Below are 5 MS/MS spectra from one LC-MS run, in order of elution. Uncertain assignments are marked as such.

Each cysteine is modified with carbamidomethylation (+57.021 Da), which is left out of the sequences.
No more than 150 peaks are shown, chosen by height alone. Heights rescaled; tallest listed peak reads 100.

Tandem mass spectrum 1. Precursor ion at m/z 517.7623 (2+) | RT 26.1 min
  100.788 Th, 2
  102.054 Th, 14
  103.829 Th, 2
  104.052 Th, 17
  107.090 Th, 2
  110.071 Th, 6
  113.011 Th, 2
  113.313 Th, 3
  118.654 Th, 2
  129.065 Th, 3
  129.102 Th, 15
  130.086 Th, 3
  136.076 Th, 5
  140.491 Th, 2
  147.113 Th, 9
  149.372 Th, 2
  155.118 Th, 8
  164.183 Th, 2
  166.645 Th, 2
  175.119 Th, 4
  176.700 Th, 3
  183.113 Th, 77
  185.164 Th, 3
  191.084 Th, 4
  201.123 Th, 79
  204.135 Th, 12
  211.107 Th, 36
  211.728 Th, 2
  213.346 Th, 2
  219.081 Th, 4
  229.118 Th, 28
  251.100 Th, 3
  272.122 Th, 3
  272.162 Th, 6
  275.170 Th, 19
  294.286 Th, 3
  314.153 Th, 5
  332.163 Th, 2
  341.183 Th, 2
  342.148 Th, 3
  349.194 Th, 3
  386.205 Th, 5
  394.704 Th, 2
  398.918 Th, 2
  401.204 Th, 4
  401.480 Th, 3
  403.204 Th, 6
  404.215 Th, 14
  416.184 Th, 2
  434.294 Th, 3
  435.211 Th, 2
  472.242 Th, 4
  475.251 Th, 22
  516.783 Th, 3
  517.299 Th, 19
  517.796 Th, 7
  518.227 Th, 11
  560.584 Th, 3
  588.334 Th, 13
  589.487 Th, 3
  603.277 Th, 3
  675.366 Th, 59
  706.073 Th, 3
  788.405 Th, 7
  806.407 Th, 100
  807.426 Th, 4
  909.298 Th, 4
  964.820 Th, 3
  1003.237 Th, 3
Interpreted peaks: {"147.113": "y1 +K", "204.135": "y2 +G", "275.170": "y3 +A", "404.215": "y4 +E", "475.251": "y5 +A", "588.334": "y6 +L", "675.366": "y7 +S", "806.407": "y8 +M", "229.118": "b2 +(ac)-SV", "129.102": "y1-H2O", "130.086": "y1-NH3", "386.205": "y4-H2O", "394.704": "y8-H2O^2", "211.107": "b2-H2O", "342.148": "b3-H2O", "102.054": "a1", "201.123": "a2", "332.163": "a3", "129.065": "int(AG)", "191.084": "int(MS-CO)", "219.081": "int(MS)", "272.122": "int(AEA)", "272.162": "int(SLA)", "401.204": "int(SLAE)", "104.052": "Imm-M"}
Match: (ac)-SVMSLAEAGK
Match confidence: very strong, 99%
Matched intensity: 66%
Protein match: Calretinin (CALB2, P22676)
Taxon: Homo sapiens

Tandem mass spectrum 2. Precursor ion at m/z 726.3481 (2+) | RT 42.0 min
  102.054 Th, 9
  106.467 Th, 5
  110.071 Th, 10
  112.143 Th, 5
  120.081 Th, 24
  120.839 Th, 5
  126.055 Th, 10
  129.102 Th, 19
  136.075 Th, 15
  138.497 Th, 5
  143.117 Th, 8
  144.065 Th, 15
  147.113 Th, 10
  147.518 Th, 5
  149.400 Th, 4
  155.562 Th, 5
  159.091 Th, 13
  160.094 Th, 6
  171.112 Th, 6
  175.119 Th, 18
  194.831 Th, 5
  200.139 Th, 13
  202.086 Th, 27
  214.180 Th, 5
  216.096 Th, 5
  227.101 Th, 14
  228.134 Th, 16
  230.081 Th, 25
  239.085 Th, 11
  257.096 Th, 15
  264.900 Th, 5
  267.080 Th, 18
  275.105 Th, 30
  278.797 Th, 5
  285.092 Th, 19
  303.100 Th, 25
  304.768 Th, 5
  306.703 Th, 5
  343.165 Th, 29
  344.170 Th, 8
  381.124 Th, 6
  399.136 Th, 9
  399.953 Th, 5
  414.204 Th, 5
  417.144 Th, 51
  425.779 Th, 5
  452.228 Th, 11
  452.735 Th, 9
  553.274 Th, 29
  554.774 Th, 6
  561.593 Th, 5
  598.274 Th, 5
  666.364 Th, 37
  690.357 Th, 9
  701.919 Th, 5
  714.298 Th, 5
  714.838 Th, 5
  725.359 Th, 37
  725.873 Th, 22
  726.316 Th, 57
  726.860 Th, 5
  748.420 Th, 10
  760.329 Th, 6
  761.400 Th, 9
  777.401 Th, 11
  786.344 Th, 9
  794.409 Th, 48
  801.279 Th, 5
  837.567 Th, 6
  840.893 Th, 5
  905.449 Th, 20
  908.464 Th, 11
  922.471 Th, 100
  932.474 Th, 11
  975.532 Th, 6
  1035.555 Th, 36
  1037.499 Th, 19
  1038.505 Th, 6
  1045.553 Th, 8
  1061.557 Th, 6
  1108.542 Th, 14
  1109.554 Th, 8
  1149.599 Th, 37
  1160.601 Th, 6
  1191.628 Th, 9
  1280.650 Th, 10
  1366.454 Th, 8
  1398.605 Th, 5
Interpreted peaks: {"175.119": "y1 +R", "452.228": "y3 +NY", "553.274": "y4 +T", "666.364": "y5 +L", "794.409": "y6 +Q", "922.471": "y7 +Q", "1035.555": "y8 +I", "1149.599": "y9 +N", "1280.650": "y10 +M", "303.100": "b2 +(ac)-EM", "417.144": "b3 +N", "786.344": "b6 +IQQ", "905.449": "y7-NH3", "452.735": "y7-H2O^2", "285.092": "b2-H2O", "399.136": "b3-H2O", "144.065": "a1", "275.105": "a2", "200.139": "int(NI-CO)", "216.096": "int(TN)", "228.134": "int(NI)", "102.054": "Imm-E", "136.075": "Imm-Y"}
Match: (ac)-EMNIQQLTNYR
Match confidence: very strong, 99%
Matched intensity: 46%
Protein match: Calretinin (CALB2, P22676)
Taxon: Homo sapiens

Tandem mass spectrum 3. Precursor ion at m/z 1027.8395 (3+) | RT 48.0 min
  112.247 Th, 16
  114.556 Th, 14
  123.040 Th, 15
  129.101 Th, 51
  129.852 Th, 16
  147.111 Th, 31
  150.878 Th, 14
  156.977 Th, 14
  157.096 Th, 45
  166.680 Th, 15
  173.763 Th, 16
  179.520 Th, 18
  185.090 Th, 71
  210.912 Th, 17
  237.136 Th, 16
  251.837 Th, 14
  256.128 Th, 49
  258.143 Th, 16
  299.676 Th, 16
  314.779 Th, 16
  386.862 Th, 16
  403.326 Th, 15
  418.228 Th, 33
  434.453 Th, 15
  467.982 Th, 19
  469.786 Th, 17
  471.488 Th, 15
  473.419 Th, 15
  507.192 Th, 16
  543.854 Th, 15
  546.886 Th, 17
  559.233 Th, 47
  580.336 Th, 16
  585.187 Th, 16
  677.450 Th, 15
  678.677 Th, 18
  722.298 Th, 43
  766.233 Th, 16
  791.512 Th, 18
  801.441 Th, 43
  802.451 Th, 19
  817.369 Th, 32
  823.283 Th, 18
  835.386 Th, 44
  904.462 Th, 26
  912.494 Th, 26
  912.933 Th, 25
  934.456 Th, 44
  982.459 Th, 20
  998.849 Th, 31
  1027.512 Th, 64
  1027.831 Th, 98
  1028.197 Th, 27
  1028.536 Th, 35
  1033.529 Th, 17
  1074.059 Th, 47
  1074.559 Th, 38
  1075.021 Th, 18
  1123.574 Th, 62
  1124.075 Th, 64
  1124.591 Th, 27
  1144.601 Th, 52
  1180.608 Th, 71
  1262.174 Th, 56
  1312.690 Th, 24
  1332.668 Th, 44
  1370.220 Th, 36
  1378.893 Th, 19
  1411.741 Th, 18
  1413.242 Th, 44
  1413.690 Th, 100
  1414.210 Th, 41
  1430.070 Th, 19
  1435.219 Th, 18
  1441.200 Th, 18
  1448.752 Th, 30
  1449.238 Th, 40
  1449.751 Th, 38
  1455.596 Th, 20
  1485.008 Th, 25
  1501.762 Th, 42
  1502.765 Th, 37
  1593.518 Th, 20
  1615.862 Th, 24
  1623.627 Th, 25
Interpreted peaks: {"147.111": "y1 +K", "418.228": "y4 +AAE", "801.441": "y8", "1144.601": "y11 +SQQ", "1501.762": "y14 +EDL", "1074.059": "y20^2", "1123.574": "y21^2 +V", "1413.242": "y26^2", "1448.752": "y27^2 +A", "185.090": "b2 +SP", "256.128": "b3 +A", "559.233": "b6 +SDT", "722.298": "b7 +Y", "835.386": "b8 +I", "934.456": "b9 +V", "129.101": "y1-H2O", "258.143": "y2-H2O", "912.494": "y9-NH3", "817.369": "b8-H2O", "157.096": "a2", "1027.512": "p^3", "802.451": "y8 M+1", "1074.559": "y20^2 M+1", "1124.075": "y21^2 M+1", "1502.765": "y14 M+1"}
Match: SPASDTYIVFGEAKIEDLSQQAQLAAAEK with an M+1 precursor
Match confidence: strong, 90%
Matched intensity: 42%
Protein match: Nascent polypeptide-associated complex subunit alpha (NACA, Q13765)
Taxon: Homo sapiens

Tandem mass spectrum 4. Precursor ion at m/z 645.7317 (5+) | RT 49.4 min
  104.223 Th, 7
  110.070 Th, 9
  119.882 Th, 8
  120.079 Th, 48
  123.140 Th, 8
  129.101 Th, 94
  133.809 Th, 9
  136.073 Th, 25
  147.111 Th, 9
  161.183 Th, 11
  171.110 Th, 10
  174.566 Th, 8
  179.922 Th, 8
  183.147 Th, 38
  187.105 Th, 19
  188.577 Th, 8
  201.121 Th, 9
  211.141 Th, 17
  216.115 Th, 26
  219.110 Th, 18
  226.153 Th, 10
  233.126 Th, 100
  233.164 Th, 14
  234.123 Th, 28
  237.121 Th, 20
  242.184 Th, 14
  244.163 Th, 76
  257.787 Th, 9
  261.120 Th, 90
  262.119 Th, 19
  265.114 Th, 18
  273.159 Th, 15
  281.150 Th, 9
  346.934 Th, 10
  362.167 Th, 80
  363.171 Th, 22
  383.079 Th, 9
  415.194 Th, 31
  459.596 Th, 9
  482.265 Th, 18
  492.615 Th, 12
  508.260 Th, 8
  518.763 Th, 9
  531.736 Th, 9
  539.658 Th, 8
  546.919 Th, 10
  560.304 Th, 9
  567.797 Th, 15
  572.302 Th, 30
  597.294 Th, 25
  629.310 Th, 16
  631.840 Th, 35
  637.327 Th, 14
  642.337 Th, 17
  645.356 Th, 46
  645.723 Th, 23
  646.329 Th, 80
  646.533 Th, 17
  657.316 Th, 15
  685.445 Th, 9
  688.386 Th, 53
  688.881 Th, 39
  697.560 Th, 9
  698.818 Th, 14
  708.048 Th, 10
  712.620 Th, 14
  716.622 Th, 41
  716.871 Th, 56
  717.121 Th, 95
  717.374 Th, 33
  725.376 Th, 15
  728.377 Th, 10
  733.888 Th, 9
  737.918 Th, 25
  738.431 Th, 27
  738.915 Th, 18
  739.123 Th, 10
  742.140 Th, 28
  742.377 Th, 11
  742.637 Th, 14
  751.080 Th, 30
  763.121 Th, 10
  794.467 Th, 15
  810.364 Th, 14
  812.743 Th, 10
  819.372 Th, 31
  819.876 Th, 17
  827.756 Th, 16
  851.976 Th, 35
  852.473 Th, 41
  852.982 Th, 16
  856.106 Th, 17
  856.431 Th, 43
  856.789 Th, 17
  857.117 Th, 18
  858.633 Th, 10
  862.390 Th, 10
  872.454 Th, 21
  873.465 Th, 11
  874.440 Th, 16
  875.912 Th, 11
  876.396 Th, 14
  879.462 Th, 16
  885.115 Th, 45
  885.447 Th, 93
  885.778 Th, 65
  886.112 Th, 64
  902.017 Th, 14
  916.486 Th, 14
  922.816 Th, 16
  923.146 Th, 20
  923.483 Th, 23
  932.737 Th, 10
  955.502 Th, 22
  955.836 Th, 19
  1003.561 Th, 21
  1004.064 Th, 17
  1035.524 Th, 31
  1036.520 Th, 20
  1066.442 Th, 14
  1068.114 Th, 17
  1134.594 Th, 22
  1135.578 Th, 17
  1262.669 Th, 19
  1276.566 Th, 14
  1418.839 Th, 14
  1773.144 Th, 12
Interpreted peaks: {"147.111": "y1 +K", "244.163": "y2 +P", "482.265": "y4 +TH", "597.294": "y5 +D", "725.376": "y6 +K", "872.454": "y7 +F", "1035.524": "y8 +Y", "1134.594": "y9 +V", "567.797": "y9^2", "1262.669": "y10 +K", "631.840": "y10^2", "688.386": "y11^2 +I", "737.918": "y12^2 +V", "794.467": "y13^2 +L", "851.976": "y14^2 +D", "1003.561": "y17^2 +GFV", "856.106": "y22^3", "885.115": "y23^3 +S", "922.816": "y24^3 +I", "261.120": "b2 +PY", "362.167": "b3 +T", "572.302": "b5 +PI", "1276.566": "b12", "819.372": "b15^2 +FVD", "875.912": "b16^2 +L", "129.101": "y1-H2O", "226.153": "y2-H2O", "810.364": "b15-H2O^2", "233.126": "a2", "642.337": "p-NH3^5", "183.147": "int(PI-CO)", "201.121": "int(IS)", "211.141": "int(PI)", "237.121": "int(YT-CO)", "242.184": "int(IK)", "265.114": "int(YT)", "110.070": "Imm-H", "120.079": "Imm-F", "136.073": "Imm-Y", "363.171": "b3 M+1", "819.876": "b15^2 M+1", "852.473": "y14^2 M+1", "852.982": "y14^2 M+2", "873.465": "y7 M+1", "885.447": "y23^3 M+1", "885.778": "y23^3 M+2", "886.112": "y23^3 M+3", "923.146": "y24^3 M+1", "923.483": "y24^3 M+2", "1004.064": "y17^2 M+1", "1036.520": "y8 M+1"}
Match: PYTPISSDDDKGFVDLVIKVYFKDTHPK
Match confidence: very strong, 99%
Matched intensity: 54%
Protein match: NADH-cytochrome b5 reductase 3 (CYB5R3, P00387)
Taxon: Homo sapiens

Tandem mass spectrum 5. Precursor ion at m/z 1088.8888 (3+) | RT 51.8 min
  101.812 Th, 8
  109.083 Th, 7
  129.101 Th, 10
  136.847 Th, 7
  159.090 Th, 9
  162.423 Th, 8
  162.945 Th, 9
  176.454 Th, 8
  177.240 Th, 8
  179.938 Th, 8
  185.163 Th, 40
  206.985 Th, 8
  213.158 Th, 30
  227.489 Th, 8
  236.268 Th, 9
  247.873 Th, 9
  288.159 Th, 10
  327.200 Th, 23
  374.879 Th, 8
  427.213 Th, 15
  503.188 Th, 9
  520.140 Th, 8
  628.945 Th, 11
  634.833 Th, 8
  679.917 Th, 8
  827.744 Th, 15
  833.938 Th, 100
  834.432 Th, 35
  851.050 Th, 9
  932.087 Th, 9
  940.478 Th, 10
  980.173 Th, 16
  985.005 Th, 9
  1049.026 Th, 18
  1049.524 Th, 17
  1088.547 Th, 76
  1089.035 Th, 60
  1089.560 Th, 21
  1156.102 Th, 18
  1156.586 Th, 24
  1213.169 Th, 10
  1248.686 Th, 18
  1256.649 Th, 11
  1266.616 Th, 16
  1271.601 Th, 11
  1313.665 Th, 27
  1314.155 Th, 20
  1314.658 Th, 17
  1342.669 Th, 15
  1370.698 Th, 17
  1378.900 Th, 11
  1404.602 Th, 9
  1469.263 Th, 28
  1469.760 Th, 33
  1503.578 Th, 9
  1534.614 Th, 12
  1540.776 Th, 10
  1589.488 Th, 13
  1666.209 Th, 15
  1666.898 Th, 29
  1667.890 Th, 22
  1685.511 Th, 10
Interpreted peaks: {"1248.686": "y11", "1666.898": "y15", "833.938": "y15^2", "1049.026": "y18^2 +EWD", "1156.102": "y20^2 +TL", "1313.665": "y23^2 +DSL", "1469.263": "y26^2 +PTL", "213.158": "b2 +IV", "327.200": "b3 +N", "1370.698": "b25^2", "185.163": "a2", "159.090": "Imm-W", "834.432": "y15^2 M+1", "1049.524": "y18^2 M+1", "1469.760": "y26^2 M+1", "1667.890": "y15 M+1"}
Match: IVNPTLDSLTLEWDPPSHPNGILTEYTLK with an M+1 precursor
Match confidence: weak, 50%
Other candidates: IVN(deam)PTLDSLTLEWDPPSHPNGILTEYTLK, weak, 40%
Protein match: Neuronal cell adhesion molecule (NRCAM, Q92823)
Taxon: Homo sapiens

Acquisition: Biological source: Homo sapiens. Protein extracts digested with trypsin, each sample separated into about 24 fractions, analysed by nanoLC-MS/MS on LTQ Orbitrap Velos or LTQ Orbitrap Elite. Protease used: trypsin. Fragmentation mode: HCD.